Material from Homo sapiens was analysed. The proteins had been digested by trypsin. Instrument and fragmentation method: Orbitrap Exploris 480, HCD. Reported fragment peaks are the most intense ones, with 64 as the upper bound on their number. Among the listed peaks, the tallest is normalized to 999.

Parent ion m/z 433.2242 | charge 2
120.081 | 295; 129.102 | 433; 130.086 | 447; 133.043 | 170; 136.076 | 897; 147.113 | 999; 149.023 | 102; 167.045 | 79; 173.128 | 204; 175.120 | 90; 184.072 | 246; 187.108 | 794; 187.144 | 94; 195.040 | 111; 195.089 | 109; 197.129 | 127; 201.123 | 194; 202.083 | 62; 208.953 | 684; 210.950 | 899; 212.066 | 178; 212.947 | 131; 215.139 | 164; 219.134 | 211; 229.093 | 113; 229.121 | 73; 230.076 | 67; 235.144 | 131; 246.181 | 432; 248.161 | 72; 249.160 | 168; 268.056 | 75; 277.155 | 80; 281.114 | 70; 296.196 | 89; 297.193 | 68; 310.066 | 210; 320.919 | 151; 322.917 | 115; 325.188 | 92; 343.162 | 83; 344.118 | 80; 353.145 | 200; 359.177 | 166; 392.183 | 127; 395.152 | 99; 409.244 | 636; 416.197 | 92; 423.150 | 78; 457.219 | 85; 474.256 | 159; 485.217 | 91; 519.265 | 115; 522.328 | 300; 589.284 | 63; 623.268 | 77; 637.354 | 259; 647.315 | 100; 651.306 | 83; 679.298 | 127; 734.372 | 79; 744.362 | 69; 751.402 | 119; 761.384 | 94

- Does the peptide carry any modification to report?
  No, none to report.

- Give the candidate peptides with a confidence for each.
  NNDIYVK
Estimated confidence: very strong, 99%
Alternative assignments: none close

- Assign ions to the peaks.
  y1 +K at 147.11 | y2 +V at 246.18 | y3 +Y at 409.24 | y4 +I at 522.33 | y5 +D at 637.35 | y6 +N at 751.40 | b2 +NN at 229.09 | b3 +D at 344.12 | y1-18 at 129.10 | y1-17 at 130.09 | y6-17 at 734.37 | b2-17 at 212.07 | internal NDI at 343.16 | internal DIY at 392.18 | Y immonium at 136.08

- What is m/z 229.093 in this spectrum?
  That's b2 at m/z 229.093, in other words the first 2 residues (NN), charge 1+.

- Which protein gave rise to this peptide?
  Dipeptidyl peptidase 4 (DPP4, P27487), residues 169 to 175.